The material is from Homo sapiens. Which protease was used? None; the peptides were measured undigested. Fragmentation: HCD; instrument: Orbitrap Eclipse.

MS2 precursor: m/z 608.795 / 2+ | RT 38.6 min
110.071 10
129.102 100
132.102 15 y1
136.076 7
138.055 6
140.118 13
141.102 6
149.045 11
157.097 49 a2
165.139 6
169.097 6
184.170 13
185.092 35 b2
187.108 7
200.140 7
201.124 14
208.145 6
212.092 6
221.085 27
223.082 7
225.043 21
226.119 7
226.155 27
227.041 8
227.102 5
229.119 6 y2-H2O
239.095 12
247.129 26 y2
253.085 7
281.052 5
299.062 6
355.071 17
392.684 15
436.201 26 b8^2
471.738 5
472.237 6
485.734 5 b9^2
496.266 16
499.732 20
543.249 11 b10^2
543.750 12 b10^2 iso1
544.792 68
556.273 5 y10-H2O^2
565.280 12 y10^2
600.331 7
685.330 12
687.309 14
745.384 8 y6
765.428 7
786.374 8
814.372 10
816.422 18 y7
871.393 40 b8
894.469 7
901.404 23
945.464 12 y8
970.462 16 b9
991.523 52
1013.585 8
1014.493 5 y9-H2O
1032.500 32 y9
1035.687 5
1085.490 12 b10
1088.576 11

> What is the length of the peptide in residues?
It has 11 residues.

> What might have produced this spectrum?
SPSEARQDVDL
Estimated confidence: firm

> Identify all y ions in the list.
y1, y2, y6, y7, y8, y9 and y10.